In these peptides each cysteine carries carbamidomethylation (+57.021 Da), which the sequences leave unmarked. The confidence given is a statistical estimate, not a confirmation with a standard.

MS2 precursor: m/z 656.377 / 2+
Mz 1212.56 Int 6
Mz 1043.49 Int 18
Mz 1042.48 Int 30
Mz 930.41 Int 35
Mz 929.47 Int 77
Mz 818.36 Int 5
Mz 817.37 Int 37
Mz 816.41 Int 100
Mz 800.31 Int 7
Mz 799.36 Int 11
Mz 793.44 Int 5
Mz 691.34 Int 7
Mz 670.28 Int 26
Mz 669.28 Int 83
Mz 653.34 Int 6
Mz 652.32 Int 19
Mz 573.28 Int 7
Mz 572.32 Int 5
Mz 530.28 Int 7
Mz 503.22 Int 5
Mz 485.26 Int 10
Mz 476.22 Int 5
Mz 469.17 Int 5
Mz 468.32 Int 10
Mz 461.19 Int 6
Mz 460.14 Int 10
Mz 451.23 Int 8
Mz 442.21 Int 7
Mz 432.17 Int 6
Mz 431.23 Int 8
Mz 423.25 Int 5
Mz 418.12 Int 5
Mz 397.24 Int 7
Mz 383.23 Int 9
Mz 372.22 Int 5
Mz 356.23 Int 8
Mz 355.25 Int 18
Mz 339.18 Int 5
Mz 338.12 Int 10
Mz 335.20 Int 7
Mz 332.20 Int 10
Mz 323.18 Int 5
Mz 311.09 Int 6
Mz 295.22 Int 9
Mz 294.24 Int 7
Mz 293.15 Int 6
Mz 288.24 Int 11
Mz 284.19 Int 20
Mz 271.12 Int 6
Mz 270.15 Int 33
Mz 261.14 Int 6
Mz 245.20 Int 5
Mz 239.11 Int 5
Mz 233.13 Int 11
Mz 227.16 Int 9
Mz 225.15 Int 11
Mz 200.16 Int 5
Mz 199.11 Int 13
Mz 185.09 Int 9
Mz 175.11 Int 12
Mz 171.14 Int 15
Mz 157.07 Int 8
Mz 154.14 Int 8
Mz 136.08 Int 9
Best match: VGLLLFPSFYR
Certainty: 99%
PTMs: none | Matched intensity: 65% | Bonds covered: 9 of 10 | Organism: Trichodesmium erythraeum | Stretches of unproven order: G2-L3
Peak annotations: {"136.08": "immonium Y", "175.11": "y1", "270.15": "b3", "335.20": "y5^2+", "338.12": "y2", "355.25": "a4", "383.23": "b4", "468.32": "a5 or y3-17", "485.26": "y3", "572.32": "y4", "652.32": "y5-17", "653.34": "y5-17 isotope", "669.28": "y5", "670.28": "y5 isotope", "799.36": "y6-17", "800.31": "y6-17 isotope", "816.41": "y6", "817.37": "y6 isotope", "929.47": "y7", "930.41": "y7 isotope", "1042.48": "y8", "1043.49": "y8 isotope", "1212.56": "y10"}

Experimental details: The sample derives from Trichodesmium erythraeum IMS101. Recorded for this sample: strain: IMS101. The sample was digested using trypsin. MS instrument: Orbitrap Fusion. The fragment scans are low resolution (about ±0.5 m/z).